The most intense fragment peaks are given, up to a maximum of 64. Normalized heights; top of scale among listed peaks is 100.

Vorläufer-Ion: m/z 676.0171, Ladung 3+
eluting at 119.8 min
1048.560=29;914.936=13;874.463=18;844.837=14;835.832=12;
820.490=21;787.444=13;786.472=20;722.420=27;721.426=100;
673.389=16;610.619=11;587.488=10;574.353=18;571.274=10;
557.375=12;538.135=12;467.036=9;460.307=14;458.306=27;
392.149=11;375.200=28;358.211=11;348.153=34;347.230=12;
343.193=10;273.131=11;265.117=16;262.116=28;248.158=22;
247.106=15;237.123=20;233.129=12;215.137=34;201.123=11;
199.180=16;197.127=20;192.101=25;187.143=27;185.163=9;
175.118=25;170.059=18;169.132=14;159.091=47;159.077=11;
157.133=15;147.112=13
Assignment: YTTIQNWANNVFNLVTK, 0.99
Theoretical neutral mass: 2025.0320 Da; Intensity explained: 43%; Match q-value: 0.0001; Protein match: FeS cluster formation protein (BATR1942_14250, A0ABM5M0W1); Location: 258-274; Protein's organism: Bacillus atrophaeus
Assigned peaks: {"147.112": "y1+", "159.091": "immonium W", "237.123": "a2+", "247.106": "b2-H2O+", "248.158": "y2+", "265.117": "b2+", "343.193": "internal-TIQ", "347.230": "y3+", "348.153": "b3-H2O+", "375.200": "internal-FNL", "460.307": "y4+", "574.353": "y5+", "721.426": "y6+", "820.490": "y7+", "1048.560": "y9+"}

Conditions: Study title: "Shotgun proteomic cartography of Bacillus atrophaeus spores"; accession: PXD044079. Derived from Bacillus atrophaeus ATCC 9372. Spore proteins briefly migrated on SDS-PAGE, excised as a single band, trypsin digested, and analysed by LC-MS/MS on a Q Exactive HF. Sample details: strain: ATCC 9372; material: spores; extract: SDS-PAGE single band, trypsin digest. Proteins were subjected to digestion with trypsin. Instrument | Q Exactive HF.